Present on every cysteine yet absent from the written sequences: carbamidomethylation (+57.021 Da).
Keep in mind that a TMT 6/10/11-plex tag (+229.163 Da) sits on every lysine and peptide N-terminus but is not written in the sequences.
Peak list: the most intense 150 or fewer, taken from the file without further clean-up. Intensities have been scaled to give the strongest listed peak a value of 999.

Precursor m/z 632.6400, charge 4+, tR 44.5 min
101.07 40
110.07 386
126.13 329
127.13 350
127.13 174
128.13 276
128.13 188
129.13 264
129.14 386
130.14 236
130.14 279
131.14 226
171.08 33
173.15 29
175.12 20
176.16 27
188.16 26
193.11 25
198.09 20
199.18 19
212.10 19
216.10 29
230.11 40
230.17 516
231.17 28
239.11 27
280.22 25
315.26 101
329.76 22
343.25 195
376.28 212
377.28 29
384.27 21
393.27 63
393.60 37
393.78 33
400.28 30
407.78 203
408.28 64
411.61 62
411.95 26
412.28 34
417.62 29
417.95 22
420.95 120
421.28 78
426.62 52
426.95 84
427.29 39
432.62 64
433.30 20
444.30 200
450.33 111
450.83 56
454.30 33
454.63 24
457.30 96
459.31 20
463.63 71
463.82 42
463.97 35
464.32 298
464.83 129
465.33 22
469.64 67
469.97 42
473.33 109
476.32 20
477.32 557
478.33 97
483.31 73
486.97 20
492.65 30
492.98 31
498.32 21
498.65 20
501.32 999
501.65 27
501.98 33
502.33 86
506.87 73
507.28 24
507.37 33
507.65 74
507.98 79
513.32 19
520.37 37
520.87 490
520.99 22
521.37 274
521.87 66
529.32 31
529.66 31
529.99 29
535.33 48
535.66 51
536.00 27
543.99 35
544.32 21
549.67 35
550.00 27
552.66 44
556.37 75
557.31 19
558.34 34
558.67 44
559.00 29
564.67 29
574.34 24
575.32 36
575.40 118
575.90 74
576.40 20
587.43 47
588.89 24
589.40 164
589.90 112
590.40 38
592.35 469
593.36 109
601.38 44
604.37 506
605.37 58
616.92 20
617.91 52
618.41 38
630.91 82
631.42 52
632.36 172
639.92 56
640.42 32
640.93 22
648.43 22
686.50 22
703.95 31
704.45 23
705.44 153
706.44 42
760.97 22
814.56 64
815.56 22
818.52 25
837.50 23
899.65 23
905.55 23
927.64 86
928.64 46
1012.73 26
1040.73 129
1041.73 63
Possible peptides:
#1 LKNIIVM(ox)NVDSLSIHK, good, 90%
Molecular formula: C105[13C]12H202N25[15N]3O30S
Monoisotopic mass: 2526.5176 Da
Precursor error: +5.3 ppm
Bonds covered: 5 of 15
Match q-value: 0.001
Protein match: Intermembrane lipid transfer protein VPS13C (Vps13c, Q8BX70)
Location: 1641-1656
Protein's organism: Mus musculus
Observed mass: 2526.531 Da
Matched peaks:
110.07  imm(H)
126.13  reporter ion
127.13  reporter ion
127.13  reporter ion
128.13  reporter ion
128.13  reporter ion
129.13  reporter ion
129.14  reporter ion
130.14  reporter ion
130.14  reporter ion
131.14  reporter ion
230.17  tag ion
231.17  tag ion iso1
315.26  a1
343.25  b1
376.28  y1
377.28  y1 iso1
407.78  b3^2
408.28  b3^2 iso1
464.32  b4^2
464.83  b4^2 iso1
465.33  b4^2 iso2
520.87  b5^2
521.37  b5^2 iso1
521.87  b5^2 iso2
814.56  b3
815.56  b3 iso1
899.65  a4
927.64  b4
928.64  b4 iso1
1012.73  a5
1040.73  b5
1041.73  b5 iso1

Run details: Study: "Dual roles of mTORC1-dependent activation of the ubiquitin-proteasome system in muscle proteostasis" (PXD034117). Species of origin: Mus musculus. Proteomics of mouse muscle with chronic mTORC1 stimulation through muscle-specific Tsc1 deletion, with or without PKB/Akt stimulation, compared with controls. The study tests how mTORC1 drives ubiquitin-proteasome system stimulation and muscle atrophy. Sample details: material: skeletal muscle. Cleavage enzyme: trypsin. Instrument = Q Exactive HF.